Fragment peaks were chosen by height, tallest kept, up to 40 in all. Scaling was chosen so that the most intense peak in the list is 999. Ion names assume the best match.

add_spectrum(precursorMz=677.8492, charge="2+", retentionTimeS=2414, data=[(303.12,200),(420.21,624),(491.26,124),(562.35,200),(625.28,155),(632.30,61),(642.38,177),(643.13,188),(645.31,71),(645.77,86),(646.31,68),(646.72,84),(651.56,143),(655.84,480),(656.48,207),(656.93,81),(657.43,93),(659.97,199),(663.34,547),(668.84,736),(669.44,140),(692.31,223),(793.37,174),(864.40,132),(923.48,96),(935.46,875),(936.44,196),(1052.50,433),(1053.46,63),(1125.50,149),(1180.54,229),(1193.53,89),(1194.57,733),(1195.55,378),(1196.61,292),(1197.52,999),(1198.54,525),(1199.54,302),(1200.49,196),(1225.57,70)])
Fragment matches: 303.12 is y3 | 420.21 is b1 | 491.26 is b2 | 562.35 is b3 | 645.31 is b4-H2O | 663.34 is b4 | 668.84 is parent-H2O++ | 692.31 is y6 | 793.37 is y7 | 864.40 is y8 | 923.48 is b6 | 935.46 is y9 | 936.44 is y9 13C | 1052.50 is b7 | 1053.46 is b7 13C | 1180.54 is b9
Possible peptides:
#1 (+304.21)-DAATPYEGAR - 99%
Modifications: a TMTpro tag on the N-terminus
Monoisotopic mass: 1353.6849 Da
Error: -0.8 ppm
Explained intensity: 46%
Bond coverage: 7 of 9
Species: Streptomyces formicae
Observed mass: 1353.684 Da
Residues the ladder does not order: P5-Y6, G8-A9

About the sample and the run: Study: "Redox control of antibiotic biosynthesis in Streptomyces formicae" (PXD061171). Species: Streptomyces formicae. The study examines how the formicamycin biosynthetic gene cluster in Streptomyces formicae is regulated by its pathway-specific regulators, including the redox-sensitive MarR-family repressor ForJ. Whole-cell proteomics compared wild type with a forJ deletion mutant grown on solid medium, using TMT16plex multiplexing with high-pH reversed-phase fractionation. Sample conditions: material: whole-cell biomass; medium: SFM agar; time: 5 days growth. Enzymatic digestion was performed using trypsin. Fragmentation by CID; spectra measured on Orbitrap Eclipse. MS2 resolution: low (0.5 m/z tolerance).